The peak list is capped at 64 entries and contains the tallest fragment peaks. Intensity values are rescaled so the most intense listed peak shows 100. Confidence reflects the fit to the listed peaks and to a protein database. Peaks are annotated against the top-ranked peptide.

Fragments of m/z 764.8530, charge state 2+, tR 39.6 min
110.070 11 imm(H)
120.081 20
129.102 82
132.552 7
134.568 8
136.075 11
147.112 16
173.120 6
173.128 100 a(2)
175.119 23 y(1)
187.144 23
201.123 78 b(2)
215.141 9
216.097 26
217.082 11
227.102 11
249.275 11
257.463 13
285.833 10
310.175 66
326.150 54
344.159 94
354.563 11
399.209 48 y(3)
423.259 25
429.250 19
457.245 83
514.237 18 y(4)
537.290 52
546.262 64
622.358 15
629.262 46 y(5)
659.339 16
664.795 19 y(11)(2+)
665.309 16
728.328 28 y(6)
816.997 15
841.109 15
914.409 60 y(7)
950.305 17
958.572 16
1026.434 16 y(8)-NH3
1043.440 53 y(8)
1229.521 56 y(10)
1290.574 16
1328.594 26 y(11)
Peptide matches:
  TVVGEEWVDDHSR [0.99]
Formula: C65H97N19O24; Calculated mass: 1527.6954 Da; Backbone bonds with an ion: 9 of 12; Source protein: Cornulin (CRNN, Q9UBG3); Protein positions: 436-448; Taxon: Homo sapiens; Measured neutral mass: 1527.691 Da

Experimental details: The sample is from Homo sapiens. The peptide ions were fragmented by HCD.